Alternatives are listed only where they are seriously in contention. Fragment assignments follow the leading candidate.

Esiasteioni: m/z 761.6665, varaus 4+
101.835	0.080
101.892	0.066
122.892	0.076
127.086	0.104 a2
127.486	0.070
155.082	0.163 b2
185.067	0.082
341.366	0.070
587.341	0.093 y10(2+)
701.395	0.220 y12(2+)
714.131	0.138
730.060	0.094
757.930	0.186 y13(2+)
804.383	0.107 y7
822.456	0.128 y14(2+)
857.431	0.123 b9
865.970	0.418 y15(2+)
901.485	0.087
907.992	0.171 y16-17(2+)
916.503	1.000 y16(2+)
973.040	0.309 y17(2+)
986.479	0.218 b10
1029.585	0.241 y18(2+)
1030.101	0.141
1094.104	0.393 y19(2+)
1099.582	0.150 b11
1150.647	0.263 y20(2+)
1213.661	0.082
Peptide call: GPSTSNSILELITSEIIDKLKNNNLSSR
Match probability: 90%
Formula: C129H223N37O47
Mass error: +5.6 ppm
Bond coverage: 12 of 27
Organism: Cellulophaga lytica
Precursor neutral mass: 3042.637 Da

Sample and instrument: The study covers Cellulophaga lytica and Pseudosulfitobacter pseudonitzschiae. The peptides come from proteins digested with trypsin. Instrument used: Orbitrap Exploris 480. Fragmentation used: HCD.